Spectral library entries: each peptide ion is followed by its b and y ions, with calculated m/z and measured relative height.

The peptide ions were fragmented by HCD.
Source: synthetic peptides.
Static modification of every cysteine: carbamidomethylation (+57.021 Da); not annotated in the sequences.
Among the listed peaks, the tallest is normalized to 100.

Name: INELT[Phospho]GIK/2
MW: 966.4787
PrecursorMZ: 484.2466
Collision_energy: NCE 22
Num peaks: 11
147.113 15 y1
228.134 48 b2
260.197 3 y2
317.218 8 y3
357.177 16 b3
427.705 10 y7++
498.232 10 y4
611.316 20 y5
740.359 66 y6
821.380 5 b7
854.402 100 y7

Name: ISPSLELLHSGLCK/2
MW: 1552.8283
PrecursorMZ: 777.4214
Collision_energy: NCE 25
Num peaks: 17
147.113 2 y1
201.123 2 b2
307.143 3 y2
564.281 5 y5
627.335 3 b6
677.363 100 y12++
701.340 9 y6
720.879 21 y13++
740.419 2 b7
814.424 7 y7
853.503 2 b8
927.508 4 y8
990.562 2 b9
1056.551 8 y9
1169.635 3 y10
1256.667 2 y11
1353.719 5 y12

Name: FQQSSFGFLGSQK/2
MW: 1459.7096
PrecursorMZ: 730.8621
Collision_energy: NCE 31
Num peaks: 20
147.113 14 y1
275.171 12 y2
276.134 100 b2
362.203 17 y3
404.193 19 b3
419.225 64 y4
442.237 2 y8++
491.225 4 b4
532.309 44 y5
578.257 2 b5
593.299 3 y11++
657.328 3 y12++
679.377 19 y6
725.325 2 b6
736.399 70 y7
883.467 46 y8
929.415 1 b8
970.499 42 y9
1057.531 72 y10
1185.590 50 y11

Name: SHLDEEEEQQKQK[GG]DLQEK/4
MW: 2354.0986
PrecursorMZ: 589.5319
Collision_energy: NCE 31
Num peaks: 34
147.113 12 y1
225.098 61 b2
276.155 16 y2
291.630 3 b5++
338.182 27 b3
356.151 6 b6++
404.214 11 y3
420.672 4 b7++
437.735 9 y6++
453.209 42 b4
462.916 5 y10+++
485.193 5 b8++
501.764 5 y7++
517.298 31 y4
548.944 3 y12+++
565.812 40 y8++
575.268 6 b13+++
582.252 81 b5
629.841 39 y9++
632.325 27 y5
693.870 38 y10++
711.010 5 y16+++
711.294 100 b6
758.392 74 y11++
822.913 32 y12++
840.337 71 b7
874.463 11 y6
887.434 5 y13++
951.956 5 y14++
969.380 22 b8
1002.521 11 y7
1009.469 8 y15++
1097.438 4 b9
1130.616 3 y8